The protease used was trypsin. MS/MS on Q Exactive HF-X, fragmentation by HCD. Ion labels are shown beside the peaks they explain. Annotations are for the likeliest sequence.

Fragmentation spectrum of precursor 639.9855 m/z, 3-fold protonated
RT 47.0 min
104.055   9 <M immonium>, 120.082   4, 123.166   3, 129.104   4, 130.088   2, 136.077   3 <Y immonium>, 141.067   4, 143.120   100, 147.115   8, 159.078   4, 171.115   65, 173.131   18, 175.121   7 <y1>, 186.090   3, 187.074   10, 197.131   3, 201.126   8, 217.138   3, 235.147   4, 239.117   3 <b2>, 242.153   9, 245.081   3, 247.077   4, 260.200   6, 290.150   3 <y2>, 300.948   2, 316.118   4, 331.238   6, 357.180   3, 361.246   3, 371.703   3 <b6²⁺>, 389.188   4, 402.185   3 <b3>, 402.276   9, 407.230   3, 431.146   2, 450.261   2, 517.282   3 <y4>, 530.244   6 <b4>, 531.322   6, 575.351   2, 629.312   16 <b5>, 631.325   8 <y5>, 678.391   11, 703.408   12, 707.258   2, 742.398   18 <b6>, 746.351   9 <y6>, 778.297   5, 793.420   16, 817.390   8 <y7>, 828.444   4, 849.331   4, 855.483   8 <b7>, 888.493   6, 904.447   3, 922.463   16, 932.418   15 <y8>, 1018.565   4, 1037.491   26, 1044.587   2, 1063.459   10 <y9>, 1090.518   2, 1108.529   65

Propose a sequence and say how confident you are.
THYQVLIMDADNNIDR
Certainty: 0.99
Other possibilities: -
Another precursor seems to contribute: AVADEDFEAALK [z=2] - y1 147.115, b2 171.115, b3 242.153, y2 260.200, y3 331.238, b4 357.180, y4 402.276, y5 531.322, y6 678.391, y7 793.420, y8 922.463, y9 1037.491, y10 1108.529